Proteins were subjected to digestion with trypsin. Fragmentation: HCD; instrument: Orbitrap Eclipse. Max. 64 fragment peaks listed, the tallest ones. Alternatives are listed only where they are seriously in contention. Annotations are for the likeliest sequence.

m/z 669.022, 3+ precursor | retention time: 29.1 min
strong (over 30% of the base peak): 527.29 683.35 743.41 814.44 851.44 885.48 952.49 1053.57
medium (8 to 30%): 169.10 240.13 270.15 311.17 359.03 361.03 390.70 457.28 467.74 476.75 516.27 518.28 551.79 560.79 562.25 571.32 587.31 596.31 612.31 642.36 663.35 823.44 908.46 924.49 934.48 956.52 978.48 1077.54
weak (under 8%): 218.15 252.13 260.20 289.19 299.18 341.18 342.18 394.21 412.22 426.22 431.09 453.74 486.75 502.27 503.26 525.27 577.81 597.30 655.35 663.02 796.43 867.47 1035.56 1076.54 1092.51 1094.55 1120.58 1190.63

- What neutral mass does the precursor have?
  Evaluating 3 × (m/z − 1.00728) gives 2004.044 Da.

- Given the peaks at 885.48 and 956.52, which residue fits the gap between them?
  Subtraction gives 71.04, which matches the residue mass of alanine (A) (71.04).

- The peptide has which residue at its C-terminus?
  K, that is, lysine.

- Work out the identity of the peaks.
  952.49 (b10) | 683.35 (b7) | 814.44 (y9) | 527.29 (y12 2+) | 885.48 (y10) | 1053.57 (y12) | 743.41 (y8) | 851.44 (b9) | 169.10 (internal AP) | 240.13 (internal APA) | 956.52 (y11) | 642.36 (y7) | 924.49 (a10) | 934.48 (b10-H2O) | 457.28 (y5) | 476.75 (b10 2+) | 571.32 (y6) | 390.70 (b8 2+) | 516.27 (b11-H2O 2+) | 270.15 (internal PAT) | 311.17 (internal PAAA) | 518.28 (y12-H2O 2+) | 612.31 (b6) | 467.74 (b10-H2O 2+) | 560.79 (b12 2+) | 823.44 (a9) | 551.79 (b12-H2O 2+) | 663.35 (prec-NH3 3+) | 596.31 (b13 2+) | 587.31 (b13-H2O 2+) | 426.22 (b9 2+) | 252.13 (internal PAT-H2O) | 663.02 (prec-H2O 3+) | 867.47 (y10-H2O) | 1035.56 (y12-H2O) | 525.27 (b11 2+) | 218.15 (y2) | 412.22 (internal PAAAT) | 1120.58 (b12) | 289.19 (y3) | 655.35 (a7) | 577.81 (y13 2+) | 299.18 (b3) | 342.18 (b7 2+) | 341.18 (internal APAT) | 796.43 (y9-H2O)

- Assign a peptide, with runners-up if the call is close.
  * AARPSEAPATPAAATANPAAAK (prob. 99%)

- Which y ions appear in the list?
  y2, y3, y5, y6, y7, y8, y9, y10, y11, y12 and y13.

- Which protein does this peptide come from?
  Nucleolar MIF4G domain-containing protein 1 (A0A8C2MMT3), residues 106 to 127 (other genes whose proteins hold it: 1).

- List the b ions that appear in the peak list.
  b3, b6, b7, b8, b9, b10, b11, b12 and b13.

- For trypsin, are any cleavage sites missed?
  No site was missed.